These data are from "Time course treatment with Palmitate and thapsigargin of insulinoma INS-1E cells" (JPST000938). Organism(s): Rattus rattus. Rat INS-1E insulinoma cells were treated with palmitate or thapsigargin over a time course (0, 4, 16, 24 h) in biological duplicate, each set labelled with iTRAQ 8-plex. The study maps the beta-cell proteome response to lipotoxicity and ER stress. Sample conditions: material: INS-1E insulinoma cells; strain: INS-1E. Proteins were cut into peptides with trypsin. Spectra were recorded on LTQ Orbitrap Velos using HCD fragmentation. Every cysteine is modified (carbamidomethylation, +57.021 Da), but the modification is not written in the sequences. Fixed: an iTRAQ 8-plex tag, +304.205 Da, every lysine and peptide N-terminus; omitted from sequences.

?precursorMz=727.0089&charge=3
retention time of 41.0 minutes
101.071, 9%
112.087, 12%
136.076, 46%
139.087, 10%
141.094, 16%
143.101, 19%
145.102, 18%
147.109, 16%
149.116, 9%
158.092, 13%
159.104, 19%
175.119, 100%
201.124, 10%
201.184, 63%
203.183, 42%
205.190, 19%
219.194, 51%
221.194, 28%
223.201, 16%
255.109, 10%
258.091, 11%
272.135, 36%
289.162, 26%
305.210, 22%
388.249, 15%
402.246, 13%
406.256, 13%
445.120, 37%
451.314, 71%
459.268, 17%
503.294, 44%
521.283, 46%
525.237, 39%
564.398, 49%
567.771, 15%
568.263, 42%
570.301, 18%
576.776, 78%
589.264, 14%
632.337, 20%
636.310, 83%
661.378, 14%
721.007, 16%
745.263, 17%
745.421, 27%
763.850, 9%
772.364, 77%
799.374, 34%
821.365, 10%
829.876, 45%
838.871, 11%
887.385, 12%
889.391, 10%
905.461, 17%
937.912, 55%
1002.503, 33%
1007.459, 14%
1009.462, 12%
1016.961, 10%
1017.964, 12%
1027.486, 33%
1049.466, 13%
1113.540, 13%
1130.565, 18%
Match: TDDYLDQPCLETINR plus a sodium ion in place of a proton (+21.982 Da), site not determined (good, 90%)
Source protein: Rab GDP dissociation inhibitor alpha (Gdi1, P50398)
Position in protein: 194-208
What each peak is: 175.119 [y(1)], 289.162 [y(2)], 402.246 [y(3)], 503.294 [y(4)], 632.337 [y(5)], 745.421 [y(6)], 1002.503 [y(8)], 1130.565 [y(9)], 772.364 [y(12)++], 829.876 [y(13)++], 887.385 [y(14)++], 406.256 [b(1)], 521.283 [b(2)], 636.310 [b(3)], 799.374 [b(4)], 1049.466 [b(6)], 158.092 [y(1)-NH3], 272.135 [y(2)-NH3], 1113.540 [y(9)-NH3], 763.850 [y(12)-NH3++], 821.365 [y(13)-NH3++], 721.007 [precursor-H2O+++], 258.091 [internal PC], 101.071 [Imm-Q], 112.087 [Imm-R-NH3], 136.076 [Imm-Y], 305.210 [cleaved tag]